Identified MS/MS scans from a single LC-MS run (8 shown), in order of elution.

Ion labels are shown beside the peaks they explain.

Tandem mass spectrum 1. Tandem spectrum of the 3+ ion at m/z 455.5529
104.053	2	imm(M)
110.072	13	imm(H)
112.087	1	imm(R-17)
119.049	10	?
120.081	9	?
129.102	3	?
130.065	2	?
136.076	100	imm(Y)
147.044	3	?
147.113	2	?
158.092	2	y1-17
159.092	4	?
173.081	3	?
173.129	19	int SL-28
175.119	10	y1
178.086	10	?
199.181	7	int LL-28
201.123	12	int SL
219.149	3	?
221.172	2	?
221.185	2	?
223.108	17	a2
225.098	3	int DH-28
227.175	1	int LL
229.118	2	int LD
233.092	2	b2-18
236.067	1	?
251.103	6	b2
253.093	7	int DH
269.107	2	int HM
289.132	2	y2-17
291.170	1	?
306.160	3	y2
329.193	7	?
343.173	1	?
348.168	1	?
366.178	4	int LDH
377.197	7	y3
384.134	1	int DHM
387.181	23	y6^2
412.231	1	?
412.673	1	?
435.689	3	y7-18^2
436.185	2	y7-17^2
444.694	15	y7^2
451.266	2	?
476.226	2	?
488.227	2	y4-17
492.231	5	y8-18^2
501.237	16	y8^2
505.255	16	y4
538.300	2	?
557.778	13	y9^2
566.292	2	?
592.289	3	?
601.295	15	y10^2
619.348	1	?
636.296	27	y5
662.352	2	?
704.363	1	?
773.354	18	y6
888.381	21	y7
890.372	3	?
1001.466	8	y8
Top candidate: YSLLDHMQAMR 0.99

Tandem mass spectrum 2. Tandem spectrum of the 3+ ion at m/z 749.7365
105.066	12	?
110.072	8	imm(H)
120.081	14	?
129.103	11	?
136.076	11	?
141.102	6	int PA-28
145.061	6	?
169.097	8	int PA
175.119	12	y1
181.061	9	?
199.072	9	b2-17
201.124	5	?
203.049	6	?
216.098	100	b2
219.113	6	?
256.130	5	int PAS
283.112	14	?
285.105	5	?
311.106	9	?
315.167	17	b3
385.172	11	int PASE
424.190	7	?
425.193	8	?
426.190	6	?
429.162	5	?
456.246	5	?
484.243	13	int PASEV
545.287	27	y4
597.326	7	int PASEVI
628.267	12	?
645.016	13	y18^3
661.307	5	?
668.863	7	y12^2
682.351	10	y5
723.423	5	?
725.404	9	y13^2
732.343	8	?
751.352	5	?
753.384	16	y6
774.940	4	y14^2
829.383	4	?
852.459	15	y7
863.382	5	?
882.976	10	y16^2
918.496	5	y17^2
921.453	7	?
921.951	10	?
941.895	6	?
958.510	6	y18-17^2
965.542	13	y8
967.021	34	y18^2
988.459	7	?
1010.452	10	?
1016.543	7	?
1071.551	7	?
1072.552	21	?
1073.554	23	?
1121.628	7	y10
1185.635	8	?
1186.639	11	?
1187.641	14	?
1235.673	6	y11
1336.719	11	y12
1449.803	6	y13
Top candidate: SQVPASEVITNGVLVAHPC[Carbamidomethyl]LR 0.99

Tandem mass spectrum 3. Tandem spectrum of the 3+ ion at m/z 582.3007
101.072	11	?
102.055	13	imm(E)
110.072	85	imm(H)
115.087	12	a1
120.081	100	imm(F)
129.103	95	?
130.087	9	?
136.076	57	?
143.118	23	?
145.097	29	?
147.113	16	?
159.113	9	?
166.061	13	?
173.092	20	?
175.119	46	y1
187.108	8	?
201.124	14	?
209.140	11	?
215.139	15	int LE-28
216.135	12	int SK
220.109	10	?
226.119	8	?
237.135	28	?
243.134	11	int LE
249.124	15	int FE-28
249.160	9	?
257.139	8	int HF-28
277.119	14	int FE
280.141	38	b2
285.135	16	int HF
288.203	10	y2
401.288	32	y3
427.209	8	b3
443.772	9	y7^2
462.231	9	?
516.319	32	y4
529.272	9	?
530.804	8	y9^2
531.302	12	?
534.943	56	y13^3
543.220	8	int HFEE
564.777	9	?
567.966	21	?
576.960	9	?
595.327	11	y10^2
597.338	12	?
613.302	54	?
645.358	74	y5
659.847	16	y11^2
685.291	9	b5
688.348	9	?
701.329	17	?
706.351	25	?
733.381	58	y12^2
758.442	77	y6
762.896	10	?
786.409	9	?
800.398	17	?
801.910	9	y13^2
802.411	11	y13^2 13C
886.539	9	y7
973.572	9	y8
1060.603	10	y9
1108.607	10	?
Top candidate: [Carbamyl]-VHFEESSKLEDLLR 0.99

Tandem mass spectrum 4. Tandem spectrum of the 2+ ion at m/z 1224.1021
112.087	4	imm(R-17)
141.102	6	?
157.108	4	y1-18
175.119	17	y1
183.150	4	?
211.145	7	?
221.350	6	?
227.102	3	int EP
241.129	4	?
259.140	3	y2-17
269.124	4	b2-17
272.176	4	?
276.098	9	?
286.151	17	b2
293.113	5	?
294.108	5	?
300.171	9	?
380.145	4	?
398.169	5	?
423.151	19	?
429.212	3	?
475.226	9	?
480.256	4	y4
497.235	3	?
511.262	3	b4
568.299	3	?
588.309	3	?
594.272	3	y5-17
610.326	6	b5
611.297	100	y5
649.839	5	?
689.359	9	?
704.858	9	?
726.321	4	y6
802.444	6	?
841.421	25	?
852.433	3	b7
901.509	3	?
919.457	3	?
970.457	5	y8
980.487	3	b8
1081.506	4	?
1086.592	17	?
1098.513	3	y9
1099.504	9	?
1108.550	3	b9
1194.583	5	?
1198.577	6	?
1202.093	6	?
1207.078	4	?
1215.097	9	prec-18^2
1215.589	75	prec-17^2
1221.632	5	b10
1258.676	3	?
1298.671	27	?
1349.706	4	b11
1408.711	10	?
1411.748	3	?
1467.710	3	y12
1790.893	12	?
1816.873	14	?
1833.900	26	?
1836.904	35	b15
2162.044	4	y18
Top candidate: REPQVNQQQLQQLMDMGFTR 0.99

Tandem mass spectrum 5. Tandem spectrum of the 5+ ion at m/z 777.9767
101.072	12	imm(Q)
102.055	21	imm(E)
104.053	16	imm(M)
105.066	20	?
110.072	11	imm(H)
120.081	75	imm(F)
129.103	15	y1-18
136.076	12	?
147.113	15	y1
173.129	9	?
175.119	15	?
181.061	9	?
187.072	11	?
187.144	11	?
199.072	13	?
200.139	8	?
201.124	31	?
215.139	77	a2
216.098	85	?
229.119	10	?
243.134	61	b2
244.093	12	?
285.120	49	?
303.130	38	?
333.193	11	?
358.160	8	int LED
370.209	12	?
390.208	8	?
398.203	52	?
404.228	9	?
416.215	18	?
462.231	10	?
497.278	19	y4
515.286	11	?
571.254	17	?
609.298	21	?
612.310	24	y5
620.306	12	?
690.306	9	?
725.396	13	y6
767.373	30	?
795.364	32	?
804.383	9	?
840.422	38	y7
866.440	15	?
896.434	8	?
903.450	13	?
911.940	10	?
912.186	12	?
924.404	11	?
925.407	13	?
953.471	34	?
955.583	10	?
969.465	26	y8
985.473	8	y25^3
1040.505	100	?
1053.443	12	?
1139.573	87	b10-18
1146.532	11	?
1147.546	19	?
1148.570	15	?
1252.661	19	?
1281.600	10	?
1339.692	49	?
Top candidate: LEFGEENLPKEETEFLSIHSQMTNLEDIDVNHK 0.90

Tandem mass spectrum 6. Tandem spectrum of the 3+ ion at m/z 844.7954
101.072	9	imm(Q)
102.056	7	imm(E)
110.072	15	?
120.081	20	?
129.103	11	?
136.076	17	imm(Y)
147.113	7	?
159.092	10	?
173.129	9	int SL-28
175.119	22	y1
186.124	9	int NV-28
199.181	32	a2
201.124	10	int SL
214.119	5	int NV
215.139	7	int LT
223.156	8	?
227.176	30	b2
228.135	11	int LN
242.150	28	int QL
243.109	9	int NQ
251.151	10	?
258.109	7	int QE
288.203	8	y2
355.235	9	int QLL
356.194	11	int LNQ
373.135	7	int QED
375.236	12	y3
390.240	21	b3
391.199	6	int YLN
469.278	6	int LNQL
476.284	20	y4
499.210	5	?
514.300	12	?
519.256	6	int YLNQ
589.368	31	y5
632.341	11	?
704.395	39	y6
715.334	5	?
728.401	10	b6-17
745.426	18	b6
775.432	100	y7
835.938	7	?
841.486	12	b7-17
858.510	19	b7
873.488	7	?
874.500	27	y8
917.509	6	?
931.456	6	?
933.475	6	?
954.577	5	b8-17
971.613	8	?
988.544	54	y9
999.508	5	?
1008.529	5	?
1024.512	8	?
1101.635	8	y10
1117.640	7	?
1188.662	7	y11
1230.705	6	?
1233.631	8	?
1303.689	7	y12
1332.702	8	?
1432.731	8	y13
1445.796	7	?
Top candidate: IIYLNQLLQEDSLNVADLTSLR picked at isotope +1 0.90

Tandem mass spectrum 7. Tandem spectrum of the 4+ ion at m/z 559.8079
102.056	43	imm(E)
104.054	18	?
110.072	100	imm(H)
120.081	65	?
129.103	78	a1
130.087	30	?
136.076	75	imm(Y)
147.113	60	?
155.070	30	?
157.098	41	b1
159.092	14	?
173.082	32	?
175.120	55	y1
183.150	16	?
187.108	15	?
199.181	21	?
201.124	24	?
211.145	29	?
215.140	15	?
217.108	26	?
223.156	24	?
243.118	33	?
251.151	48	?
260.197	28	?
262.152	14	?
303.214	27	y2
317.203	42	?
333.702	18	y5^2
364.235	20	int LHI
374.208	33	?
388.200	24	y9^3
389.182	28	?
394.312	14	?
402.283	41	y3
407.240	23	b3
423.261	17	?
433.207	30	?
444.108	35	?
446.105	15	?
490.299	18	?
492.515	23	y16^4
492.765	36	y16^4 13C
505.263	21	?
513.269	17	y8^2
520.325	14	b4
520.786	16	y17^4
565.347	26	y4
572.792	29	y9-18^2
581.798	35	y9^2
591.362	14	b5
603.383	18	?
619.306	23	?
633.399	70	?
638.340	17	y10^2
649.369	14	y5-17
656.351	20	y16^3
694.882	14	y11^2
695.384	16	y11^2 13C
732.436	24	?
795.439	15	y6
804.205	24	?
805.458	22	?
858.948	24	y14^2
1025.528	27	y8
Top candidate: [Carbamyl]-LLHIAQELLHTEETYVKR 0.99

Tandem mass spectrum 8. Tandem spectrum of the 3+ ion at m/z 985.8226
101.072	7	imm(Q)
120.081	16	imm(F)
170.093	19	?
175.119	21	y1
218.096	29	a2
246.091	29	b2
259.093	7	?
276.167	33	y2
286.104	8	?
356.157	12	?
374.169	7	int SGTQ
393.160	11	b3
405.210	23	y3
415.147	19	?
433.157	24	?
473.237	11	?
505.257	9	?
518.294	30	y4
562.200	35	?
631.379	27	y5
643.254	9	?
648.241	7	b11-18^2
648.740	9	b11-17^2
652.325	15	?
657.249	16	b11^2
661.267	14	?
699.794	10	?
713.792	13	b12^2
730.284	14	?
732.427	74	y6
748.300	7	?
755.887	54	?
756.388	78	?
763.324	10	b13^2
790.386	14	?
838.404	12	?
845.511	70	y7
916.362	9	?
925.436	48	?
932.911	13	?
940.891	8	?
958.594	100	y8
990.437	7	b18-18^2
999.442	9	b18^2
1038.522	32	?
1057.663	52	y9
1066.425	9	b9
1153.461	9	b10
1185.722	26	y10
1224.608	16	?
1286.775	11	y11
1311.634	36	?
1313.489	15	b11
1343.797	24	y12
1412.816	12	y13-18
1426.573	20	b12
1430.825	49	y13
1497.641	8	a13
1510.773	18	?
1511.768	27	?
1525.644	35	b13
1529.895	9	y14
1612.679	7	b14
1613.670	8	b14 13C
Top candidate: NMFDGDRTESC[Carbamidomethyl]LVSGTQVLLTLLETR 0.99

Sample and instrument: The biological source of the sample is Homo sapiens. Recorded for this sample: material: bladder tissue; method: LC-MS/MS, Q Exactive HF. Proteolysis was carried out with trypsin. Fragmented using HCD.